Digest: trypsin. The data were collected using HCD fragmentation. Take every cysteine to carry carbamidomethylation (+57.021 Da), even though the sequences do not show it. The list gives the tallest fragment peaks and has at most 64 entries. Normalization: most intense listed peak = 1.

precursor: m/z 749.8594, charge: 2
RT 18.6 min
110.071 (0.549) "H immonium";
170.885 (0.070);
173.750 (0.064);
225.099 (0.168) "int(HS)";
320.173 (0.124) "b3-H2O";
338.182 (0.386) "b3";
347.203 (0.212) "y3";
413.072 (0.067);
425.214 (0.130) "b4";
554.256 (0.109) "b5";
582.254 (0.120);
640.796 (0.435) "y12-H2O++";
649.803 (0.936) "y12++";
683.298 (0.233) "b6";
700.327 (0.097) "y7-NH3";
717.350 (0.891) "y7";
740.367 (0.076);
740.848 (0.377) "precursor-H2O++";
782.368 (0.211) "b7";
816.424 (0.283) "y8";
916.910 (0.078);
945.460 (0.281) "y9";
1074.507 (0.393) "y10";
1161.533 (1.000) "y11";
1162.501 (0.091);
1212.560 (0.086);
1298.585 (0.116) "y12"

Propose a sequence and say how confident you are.
SLHSEEVPASDTAR
Conf.: firm, 99%

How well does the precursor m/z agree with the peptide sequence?
Theory gives m/z 749.8603; the error is then -1.1 ppm.

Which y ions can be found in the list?
y3, y7, y8, y9, y10, y11 and y12.